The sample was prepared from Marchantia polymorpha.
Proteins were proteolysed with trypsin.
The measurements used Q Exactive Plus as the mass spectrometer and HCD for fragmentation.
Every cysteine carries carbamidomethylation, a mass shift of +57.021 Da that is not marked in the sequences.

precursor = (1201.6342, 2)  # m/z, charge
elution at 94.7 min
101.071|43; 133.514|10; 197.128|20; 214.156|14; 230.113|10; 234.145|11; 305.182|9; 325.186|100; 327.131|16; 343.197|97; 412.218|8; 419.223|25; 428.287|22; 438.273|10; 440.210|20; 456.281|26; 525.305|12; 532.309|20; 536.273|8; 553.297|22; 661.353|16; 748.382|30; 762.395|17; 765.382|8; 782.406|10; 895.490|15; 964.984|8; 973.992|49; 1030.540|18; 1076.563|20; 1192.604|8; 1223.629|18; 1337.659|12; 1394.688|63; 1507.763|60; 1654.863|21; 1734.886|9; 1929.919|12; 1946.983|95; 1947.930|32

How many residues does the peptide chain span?
Number of residues: 22.

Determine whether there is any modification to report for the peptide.
No reportable modification.

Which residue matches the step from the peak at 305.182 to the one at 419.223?
The residue matching the gap of 114.041 is asparagine (N), residue mass 114.043.

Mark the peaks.
234.15 = y2, 305.18 = y3, 419.22 = y4, 532.31 = y5, 661.35 = y6, 762.40 = y7, 1076.56 = y10, 1223.63 = y11, 1337.66 = y12, 1394.69 = y13, 1507.76 = y14, 1734.89 = y16, 1946.98 = y18, 973.99 = y18++, 1030.54 = y19++, 343.20 = b3, 456.28 = b4, 782.41 = b7, 895.49 = b8, 964.98 = y18-H2O++, 197.13 = b2-H2O, 325.19 = b3-H2O, 438.27 = b4-H2O, 765.38 = b7-NH3, 428.29 = a4, 230.11 = internal-TQ, 327.13 = internal-PDN, 553.30 = internal-PDNIL, 101.07 = imm Q

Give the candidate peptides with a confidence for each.
LTQIPDNILGNFSNLTELNASK [99%]

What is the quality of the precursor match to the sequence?
Calc. m/z 1201.6317, error +2.1 ppm.